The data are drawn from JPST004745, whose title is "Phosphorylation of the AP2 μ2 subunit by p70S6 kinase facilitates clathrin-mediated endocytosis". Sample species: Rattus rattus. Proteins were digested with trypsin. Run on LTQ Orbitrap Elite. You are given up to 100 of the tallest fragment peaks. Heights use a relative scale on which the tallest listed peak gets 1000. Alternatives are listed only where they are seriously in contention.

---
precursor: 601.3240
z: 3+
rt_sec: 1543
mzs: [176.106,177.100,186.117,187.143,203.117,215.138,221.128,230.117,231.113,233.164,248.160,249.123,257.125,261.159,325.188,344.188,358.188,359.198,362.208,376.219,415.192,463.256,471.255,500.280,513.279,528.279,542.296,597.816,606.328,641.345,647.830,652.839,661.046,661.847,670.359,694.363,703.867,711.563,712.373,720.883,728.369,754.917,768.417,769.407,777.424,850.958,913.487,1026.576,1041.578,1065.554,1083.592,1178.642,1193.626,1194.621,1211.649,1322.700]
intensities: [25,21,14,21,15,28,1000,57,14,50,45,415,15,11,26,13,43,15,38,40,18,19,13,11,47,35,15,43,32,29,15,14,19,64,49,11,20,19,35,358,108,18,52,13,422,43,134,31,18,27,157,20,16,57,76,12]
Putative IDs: {"TFITQQGIK[Carbamidomethyl]SQHQTK": 0.90}
Elemental formula: C78H128N24O25
Calculated mass: 1800.9482 Da
Precursor error: +1.1 ppm
Matched intensity: 87%
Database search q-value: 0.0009
Precursor neutral mass: 1800.950 Da
Annotation:
248.160: y2 +TK
376.219: y3 +Q
513.279: y4 +H
728.369: y6 +SQ
913.487: y7 +K[Carbamidomethyl]
1026.576: y8 +I
1083.592: y9 +G
542.296: y9²⁺
1211.649: y10 +Q
606.328: y10²⁺
670.359: y11²⁺ +Q
720.883: y12²⁺ +T
777.424: y13²⁺ +I
850.958: y14²⁺ +F
249.123: b2 +TF
362.208: b3 +I
463.256: b4 +T
1194.621: y10-NH3
597.816: y10-NH3²⁺
661.847: y11-NH3²⁺
712.373: y12-NH3²⁺
768.417: y13-H2O²⁺
231.113: b2-H2O
221.128: a2
187.143: int(IT-CO)
215.138: int(IT)
233.164: int(FI-CO)
257.125: int(QQ)
261.159: int(FI)
415.192: int(TQQG)
471.255: int(ITQQ)